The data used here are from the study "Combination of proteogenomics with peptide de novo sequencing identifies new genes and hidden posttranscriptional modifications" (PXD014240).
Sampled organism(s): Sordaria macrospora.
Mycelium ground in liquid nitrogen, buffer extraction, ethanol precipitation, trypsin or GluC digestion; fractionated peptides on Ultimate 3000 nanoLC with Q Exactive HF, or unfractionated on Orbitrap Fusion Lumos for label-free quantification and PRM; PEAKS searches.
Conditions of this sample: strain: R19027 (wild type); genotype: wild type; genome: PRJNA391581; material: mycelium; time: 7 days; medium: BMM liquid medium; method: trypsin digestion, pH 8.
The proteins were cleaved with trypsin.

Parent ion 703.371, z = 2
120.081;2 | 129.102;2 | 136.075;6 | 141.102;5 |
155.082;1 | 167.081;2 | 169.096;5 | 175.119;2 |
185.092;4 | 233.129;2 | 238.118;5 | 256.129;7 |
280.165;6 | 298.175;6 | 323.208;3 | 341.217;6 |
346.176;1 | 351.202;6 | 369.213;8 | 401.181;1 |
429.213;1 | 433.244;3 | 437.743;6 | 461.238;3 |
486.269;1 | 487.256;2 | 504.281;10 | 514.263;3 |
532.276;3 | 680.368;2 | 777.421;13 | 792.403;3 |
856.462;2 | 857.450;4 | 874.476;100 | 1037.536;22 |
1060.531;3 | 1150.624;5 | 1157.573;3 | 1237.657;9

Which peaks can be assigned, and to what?
y1 +R = 175.119, y6 = 680.368, y7 +P = 777.421, y8 +P = 874.476, y8 2+ = 437.743, y9 +Y = 1037.536, y10 +L = 1150.624, y11 +S = 1237.657, b2 +AP = 169.096, b3 +S = 256.129, b4 +L = 369.213, b5 +Y = 532.276, y8-H2O = 856.462, y8-NH3 = 857.450, b3-H2O = 238.118, b4-H2O = 351.202, b5-H2O = 514.263, a2 = 141.102, a4 = 341.217, a5 = 504.281, internal PS-H2O = 167.081, internal PS = 185.092, internal PSL-H2O = 280.165, internal PSL = 298.175, internal PPYA = 429.213, internal PSLY = 461.238, Imm-Y = 136.075

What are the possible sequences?
* APSLYPPYALASR [90%]

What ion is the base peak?
m/z 874.476 is assigned as y8, that is, the last 8 residues (PPYALASR), charge 1+.

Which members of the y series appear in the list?
y1, y6, y7, y8, y9, y10 and y11.

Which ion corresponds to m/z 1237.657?
The peak at m/z 1237.657 is y11: the last 11 residues (SLYPPYALASR), charge 1+.